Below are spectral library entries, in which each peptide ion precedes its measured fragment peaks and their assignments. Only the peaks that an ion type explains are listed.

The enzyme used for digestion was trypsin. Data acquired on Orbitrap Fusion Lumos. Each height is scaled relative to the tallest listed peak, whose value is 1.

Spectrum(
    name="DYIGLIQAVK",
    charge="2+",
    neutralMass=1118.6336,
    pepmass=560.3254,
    msms=[(129.102, 0.077, "y1-H2O"), (130.086, 0.042, "y1-NH3"), (136.076, 0.127, "imm(Y)"), (147.113, 0.096, "y1"), (171.113, 0.041, "IG internal"), (242.151, 0.061, "IQ internal"), (246.182, 0.044, "y2"), (251.103, 1.000, "a2"), (279.099, 0.381, "b2"), (284.198, 0.055, "IGL internal"), (299.173, 0.052, "QAV internal"), (313.188, 0.049, "IQA internal"), (317.220, 0.100, "y3"), (355.235, 0.030, "LIQ internal"), (392.183, 0.025, "b3"), (412.257, 0.049, "GLIQ internal"), (427.268, 0.027, "y4-H2O"), (428.253, 0.043, "y4-NH3"), (445.279, 0.105, "y4"), (449.206, 0.041, "b4"), (558.364, 0.149, "y5"), (671.447, 0.090, "y6"), (728.469, 0.756, "y7"), (841.553, 0.300, "y8")]
)
Posterior probability: 99%